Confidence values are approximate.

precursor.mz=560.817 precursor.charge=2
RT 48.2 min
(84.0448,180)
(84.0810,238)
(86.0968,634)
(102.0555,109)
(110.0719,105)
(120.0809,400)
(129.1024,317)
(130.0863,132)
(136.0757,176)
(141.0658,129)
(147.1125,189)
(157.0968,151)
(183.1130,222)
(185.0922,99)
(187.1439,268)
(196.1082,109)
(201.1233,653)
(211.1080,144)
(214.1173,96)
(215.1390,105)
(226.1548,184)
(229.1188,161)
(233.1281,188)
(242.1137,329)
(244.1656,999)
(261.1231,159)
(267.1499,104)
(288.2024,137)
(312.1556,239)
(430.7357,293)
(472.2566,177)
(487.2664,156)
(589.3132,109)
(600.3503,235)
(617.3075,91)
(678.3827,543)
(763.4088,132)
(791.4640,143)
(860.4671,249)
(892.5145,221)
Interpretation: EVTLGYTLPK, almost certain, 99%
PTMs: none
Molecular formula: C52H85N11O16
Calculated monoisotopic mass: 1119.6176 Da
Intensity explained: 61%
Cleavages seen: 5 of 9
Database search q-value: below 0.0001
Observed mass: 1119.619 Da
Residues whose order the peaks leave open: E1-V2, G5-L8
Ion assignments:
  244.17 y2
  201.12 a2
  86.10 imm(L/I)
  678.38 y6
  129.10 y1-H2O
  187.14 internal TL-CO
  312.16 b3-H2O
  84.08 imm(K-NH3)
  892.51 y8
  147.11 y1
  226.15 y2-H2O
  84.04 imm(E-H2O)
  136.08 imm(Y)
  229.12 b2
  211.11 b2-H2O
  791.46 y7
  130.09 y1-NH3
  102.06 a1
  215.14 internal TL
Another precursor seems to contribute: GTTPYIGWPK (2+), giving y4 487.27, y5 600.35, y6 763.41, y7 860.47

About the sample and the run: Species of origin: Maribacter sp. MAR_2009_72. The proteins underwent trypsin digestion. Note that the data were acquired on Q Exactive HF with HCD fragmentation.